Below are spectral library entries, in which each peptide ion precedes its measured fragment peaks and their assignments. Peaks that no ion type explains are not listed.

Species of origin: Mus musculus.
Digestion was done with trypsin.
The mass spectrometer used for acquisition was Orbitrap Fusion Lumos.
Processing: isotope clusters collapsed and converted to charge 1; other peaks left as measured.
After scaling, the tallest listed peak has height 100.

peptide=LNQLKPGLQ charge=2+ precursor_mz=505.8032
```text
101.071 (rel. int. 15) imm Q
130.050 (rel. int. 17) y1-NH3
147.076 (rel. int. 36) y1
211.108 (rel. int. 16) b2-NH3
228.134 (rel. int. 24) b2
260.159 (rel. int. 15) y2
268.166 (rel. int. 20) int PGL
339.166 (rel. int. 14) b3-NH3
356.193 (rel. int. 16) b3
396.262 (rel. int. 11) int LKPG
414.236 (rel. int. 100) y4
542.331 (rel. int. 39) y5
655.416 (rel. int. 28) y6
766.448 (rel. int. 19) y7-NH3
783.474 (rel. int. 21) y7
897.508 (rel. int. 10) y8
```
Estimated probability: 0.99

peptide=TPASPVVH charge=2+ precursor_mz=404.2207
```text
110.071 (rel. int. 22) imm H
141.102 (rel. int. 23) int PA-CO
156.077 (rel. int. 100) y1
159.076 (rel. int. 3) int AS
169.097 (rel. int. 24) int PA
169.134 (rel. int. 10) int PV-CO
171.113 (rel. int. 30) a2
181.097 (rel. int. 3) b2-H2O
185.092 (rel. int. 4) int SP
197.129 (rel. int. 21) int PV
199.108 (rel. int. 17) b2
226.137 (rel. int. 4) y4^2+
237.135 (rel. int. 6) y2-H2O
238.119 (rel. int. 8) int PAS-H2O
252.135 (rel. int. 6) b3-H2O
255.145 (rel. int. 47) y2
256.129 (rel. int. 19) int PAS
266.150 (rel. int. 4) int SPV-H2O
270.146 (rel. int. 8) b3
284.161 (rel. int. 19) int SPV
296.197 (rel. int. 14) int PVV
339.167 (rel. int. 3) b4-H2O
344.693 (rel. int. 5) y7-H2O^2+
353.698 (rel. int. 19) y7^2+
355.198 (rel. int. 13) int ASPV
357.177 (rel. int. 4) b4
383.230 (rel. int. 10) int SPVV
451.267 (rel. int. 30) y4
452.254 (rel. int. 13) int PASPV
520.289 (rel. int. 4) y5-H2O
535.292 (rel. int. 3) b6-H2O
538.299 (rel. int. 21) y5
551.319 (rel. int. 6) int PASPVV
591.324 (rel. int. 8) y6-H2O
609.335 (rel. int. 23) y6
706.386 (rel. int. 4) y7
```
Estimated probability: 0.99

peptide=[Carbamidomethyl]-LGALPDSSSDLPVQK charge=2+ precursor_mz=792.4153
```text
143.118 (rel. int. 20) a1
147.112 (rel. int. 3) y1
197.128 (rel. int. 3) int PV
228.134 (rel. int. 49) b2
271.177 (rel. int. 6) a3
275.172 (rel. int. 4) y2
299.172 (rel. int. 91) b3
325.185 (rel. int. 3) int PVQ
412.257 (rel. int. 8) b4
471.294 (rel. int. 48) y4
584.376 (rel. int. 13) y5
586.796 (rel. int. 9) y11^2+
589.211 (rel. int. 7) int PDSSSD
786.434 (rel. int. 5) y7
873.469 (rel. int. 3) y8
960.497 (rel. int. 8) y9
1075.532 (rel. int. 7) y10
1154.580 (rel. int. 7) y11-H2O
1172.583 (rel. int. 100) y11
1285.658 (rel. int. 9) y12
1413.727 (rel. int. 6) y14
```
Estimated probability: 0.85